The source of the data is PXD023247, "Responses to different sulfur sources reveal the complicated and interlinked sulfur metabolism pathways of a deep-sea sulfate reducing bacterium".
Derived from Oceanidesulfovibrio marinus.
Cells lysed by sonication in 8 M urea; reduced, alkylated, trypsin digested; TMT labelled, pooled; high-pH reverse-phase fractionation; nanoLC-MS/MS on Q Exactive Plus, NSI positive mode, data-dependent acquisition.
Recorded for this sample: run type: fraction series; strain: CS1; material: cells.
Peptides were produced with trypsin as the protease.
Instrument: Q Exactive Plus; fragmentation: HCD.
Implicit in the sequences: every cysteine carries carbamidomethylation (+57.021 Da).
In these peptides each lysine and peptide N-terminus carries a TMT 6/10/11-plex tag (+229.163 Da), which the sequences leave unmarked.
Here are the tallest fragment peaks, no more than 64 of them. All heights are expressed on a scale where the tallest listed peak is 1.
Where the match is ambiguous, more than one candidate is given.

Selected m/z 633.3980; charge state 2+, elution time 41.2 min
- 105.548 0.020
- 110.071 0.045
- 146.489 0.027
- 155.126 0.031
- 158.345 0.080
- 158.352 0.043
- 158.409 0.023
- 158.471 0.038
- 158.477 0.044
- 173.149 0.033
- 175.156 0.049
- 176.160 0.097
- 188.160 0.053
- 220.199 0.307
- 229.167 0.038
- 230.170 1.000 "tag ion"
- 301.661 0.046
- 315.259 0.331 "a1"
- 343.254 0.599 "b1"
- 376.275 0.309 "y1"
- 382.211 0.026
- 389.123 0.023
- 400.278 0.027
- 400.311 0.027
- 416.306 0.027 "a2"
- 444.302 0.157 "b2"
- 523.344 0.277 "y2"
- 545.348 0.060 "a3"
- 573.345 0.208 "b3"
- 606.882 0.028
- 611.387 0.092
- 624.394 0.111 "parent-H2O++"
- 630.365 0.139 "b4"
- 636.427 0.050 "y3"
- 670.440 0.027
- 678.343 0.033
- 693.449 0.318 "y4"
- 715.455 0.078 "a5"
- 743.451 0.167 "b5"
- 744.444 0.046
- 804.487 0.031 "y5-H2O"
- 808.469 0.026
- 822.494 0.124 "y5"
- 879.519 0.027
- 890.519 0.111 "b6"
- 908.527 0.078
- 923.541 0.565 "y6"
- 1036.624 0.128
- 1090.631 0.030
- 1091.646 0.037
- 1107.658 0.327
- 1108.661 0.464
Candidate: ITEGIFK - high, 99%
Formula: C54[13C]8H102N10[15N]2O15; Calculated mass: 1264.7797 Da; Mass error: +1.4 ppm; Intensity explained: 66%; Cleavages seen: 6 of 6; Protein: Small ribosomal subunit protein bS6 (rpsF, A0A6P1ZKC4); Protein positions: 81-87; Protein's organism: Oceanidesulfovibrio marinus; Measured neutral mass: 1264.781 Da